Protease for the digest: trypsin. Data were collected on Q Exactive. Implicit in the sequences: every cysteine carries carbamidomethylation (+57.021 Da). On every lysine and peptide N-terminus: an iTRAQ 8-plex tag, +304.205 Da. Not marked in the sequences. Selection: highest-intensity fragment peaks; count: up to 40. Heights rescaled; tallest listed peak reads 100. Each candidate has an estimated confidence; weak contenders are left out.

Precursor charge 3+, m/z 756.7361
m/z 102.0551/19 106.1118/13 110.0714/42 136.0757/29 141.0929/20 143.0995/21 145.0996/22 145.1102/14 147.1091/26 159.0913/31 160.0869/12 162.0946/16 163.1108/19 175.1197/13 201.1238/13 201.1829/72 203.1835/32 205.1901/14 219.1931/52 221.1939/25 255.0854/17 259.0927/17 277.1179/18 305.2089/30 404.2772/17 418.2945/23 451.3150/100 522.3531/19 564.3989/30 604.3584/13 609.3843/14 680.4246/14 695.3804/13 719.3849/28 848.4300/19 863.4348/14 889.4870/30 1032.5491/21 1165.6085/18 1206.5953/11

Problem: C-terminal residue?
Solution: K, that is, lysine.

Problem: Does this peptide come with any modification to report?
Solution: No, none.

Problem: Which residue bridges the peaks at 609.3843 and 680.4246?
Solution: The spacing comes out at 71.0403. That corresponds to alanine (A), residue mass 71.0371.

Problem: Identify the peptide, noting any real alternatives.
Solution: LADDLGFEFFEASAK, 0.99

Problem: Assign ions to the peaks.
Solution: imm E (102.0551), tag ion (305.2089), b1 (418.2945), y1 (451.3150), y2 (522.3531), b3 (604.3584), y3 (609.3843), y4 (680.4246), b4 (719.3849), b6 (889.4870), b8 (1165.6085)